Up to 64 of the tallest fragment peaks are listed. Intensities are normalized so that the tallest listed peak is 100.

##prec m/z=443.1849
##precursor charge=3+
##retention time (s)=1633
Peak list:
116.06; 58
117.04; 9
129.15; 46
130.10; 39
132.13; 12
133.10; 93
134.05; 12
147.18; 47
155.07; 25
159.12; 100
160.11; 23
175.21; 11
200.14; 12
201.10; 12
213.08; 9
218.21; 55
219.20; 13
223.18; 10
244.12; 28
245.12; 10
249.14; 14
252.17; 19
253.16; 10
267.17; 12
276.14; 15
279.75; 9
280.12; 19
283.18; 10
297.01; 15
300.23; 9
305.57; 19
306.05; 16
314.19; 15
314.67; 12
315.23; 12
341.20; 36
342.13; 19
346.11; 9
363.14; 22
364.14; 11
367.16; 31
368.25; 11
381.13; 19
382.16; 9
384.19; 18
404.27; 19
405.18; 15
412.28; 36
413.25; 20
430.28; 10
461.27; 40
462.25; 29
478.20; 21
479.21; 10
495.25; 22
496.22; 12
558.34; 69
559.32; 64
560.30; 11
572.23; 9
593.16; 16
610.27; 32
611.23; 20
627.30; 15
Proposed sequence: DQHNDC[Carbamidomethyl]PGWAK (0.99)
Mods: carbamidomethylation on C6
Precursor error: -6.2 ppm
Matched intensity: 36%
Bond coverage: 9 of 10
Protein match: ShKT domain-containing protein (AB1Y20_010548, A0AB34IRD8)
Residues: 141-151
Protein's organism: Prymnesium parvum
Residues the ladder does not order: D1-Q2
Annotation: y1 (147.18), y2 (218.21), y3 (404.27), y4 (461.27), y5 (558.34), y5(2+) (279.75), b2 (244.12), b3 (381.13), b4 (495.25), b5 (610.27), y1-H2O (129.15), y2-H2O (200.14), b3-H2O (363.14), b4-NH3 (478.20), immonium W (159.12)

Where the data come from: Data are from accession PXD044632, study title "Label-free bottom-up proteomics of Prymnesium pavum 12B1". Taxonomy: Prymnesium parvum. Recorded for this sample: strain: 12B1; material: lyophilized cell pellet; extract: tryptic peptides (urea/SDS lysate). enzyme=trypsin. How were the spectra acquired? On Orbitrap Fusion, using HCD. The fragment scans are low resolution (about ±0.5 m/z).